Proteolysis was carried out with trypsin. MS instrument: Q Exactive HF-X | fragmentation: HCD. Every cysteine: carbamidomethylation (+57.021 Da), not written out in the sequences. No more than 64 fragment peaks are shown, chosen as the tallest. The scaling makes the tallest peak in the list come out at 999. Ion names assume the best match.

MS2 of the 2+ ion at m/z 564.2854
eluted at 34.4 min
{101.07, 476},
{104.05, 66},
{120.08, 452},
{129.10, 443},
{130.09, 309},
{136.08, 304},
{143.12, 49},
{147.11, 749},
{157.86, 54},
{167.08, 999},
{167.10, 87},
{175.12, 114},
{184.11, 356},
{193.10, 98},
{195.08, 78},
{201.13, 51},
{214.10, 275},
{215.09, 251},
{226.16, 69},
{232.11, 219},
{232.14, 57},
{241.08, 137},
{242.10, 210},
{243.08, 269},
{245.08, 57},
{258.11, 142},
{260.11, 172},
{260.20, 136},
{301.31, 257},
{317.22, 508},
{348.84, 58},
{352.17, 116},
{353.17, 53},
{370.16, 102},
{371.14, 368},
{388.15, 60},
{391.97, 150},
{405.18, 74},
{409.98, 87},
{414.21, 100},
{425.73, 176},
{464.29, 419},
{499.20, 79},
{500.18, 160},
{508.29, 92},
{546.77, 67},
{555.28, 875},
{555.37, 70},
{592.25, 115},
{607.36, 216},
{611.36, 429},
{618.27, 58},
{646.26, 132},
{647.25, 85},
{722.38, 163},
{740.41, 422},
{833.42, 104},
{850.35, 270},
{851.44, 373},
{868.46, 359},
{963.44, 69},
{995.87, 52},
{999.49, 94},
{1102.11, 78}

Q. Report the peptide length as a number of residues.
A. It has 9 residues.

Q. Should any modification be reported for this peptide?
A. No modifications to list.

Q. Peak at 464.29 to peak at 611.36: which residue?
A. For a gap of 147.07, the match is phenylalanine (F), with residue mass 147.07.

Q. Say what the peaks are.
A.
ion	m/z
y1	147.11
y2	260.20
y3	317.22
y4	464.29
y5	611.36
y6	740.41
y7	868.46
y8	999.49
b2	260.11
y1-H2O	129.10
y1-NH3	130.09
y7-NH3	851.44
y7-H2O^2	425.73
b2-H2O	242.10
b2-NH3	243.08
b3-H2O	370.16
b3-NH3	371.14
b4-H2O	499.20
b4-NH3	500.18
b5-H2O	646.26
b5-NH3	647.25
b8-H2O	963.44
a1	101.07
a2	232.11
precursor-H2O^2	555.28
QE internal	258.11
FFG internal	352.17
QEF internal	405.18
imm(M)	104.05
imm(F)	120.08

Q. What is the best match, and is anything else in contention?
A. QMQEFFGLK 99%

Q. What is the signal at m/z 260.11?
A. Ion b2 is the peak at m/z 260.11: the first 2 residues (QM), charge 1+.

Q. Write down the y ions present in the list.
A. y1, y2, y3, y4, y5, y6, y7 and y8.

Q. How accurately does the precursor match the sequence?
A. The expected m/z is 564.2813, making the error +7.2 ppm.